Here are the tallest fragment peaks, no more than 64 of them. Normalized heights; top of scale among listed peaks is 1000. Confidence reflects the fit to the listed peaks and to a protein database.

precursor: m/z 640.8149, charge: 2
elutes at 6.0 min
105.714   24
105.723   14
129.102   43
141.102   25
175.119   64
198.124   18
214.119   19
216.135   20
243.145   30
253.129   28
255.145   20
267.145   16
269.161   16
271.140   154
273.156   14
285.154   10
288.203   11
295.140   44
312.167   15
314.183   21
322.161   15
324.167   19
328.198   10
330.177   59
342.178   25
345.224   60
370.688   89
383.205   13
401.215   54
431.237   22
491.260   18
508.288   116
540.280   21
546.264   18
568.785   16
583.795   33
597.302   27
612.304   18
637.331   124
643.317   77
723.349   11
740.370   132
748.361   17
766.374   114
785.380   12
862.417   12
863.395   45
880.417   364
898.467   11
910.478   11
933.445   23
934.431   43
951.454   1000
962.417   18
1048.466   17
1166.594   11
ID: SK[GG]ANEEYGLR
How sure: 99%
Modified residues: a diglycine remnant of ubiquitin on K2
Bonds covered: 9 of 9
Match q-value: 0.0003
Protein: Tight junction protein 2 (Tjp2, Q9Z0U1)
Residues: 293-302
Taxon: Mus musculus
Observed mass: 1279.615 Da
Order taken from the database: none
Matched peaks: 175.119 [y1] | 288.203 [y2] | 345.224 [y3] | 508.288 [y4] | 637.331 [y5] | 766.374 [y6] | 880.417 [y7] | 951.454 [y8] | 597.302 [y9(2+)] | 330.177 [b2] | 401.215 [b3] | 328.198 [y3-17] | 491.260 [y4-17] | 748.361 [y6-18] | 863.395 [y7-17] | 933.445 [y8-18] | 934.431 [y8-17] | 312.167 [b2-18] | 383.205 [b3-18] | 314.183 [int. K[GG]A]

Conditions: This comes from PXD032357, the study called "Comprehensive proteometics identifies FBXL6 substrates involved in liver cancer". The biological source of the sample is Mus musculus. Digestion protease: trypsin. Fragmentation by HCD; spectra measured on Orbitrap Fusion.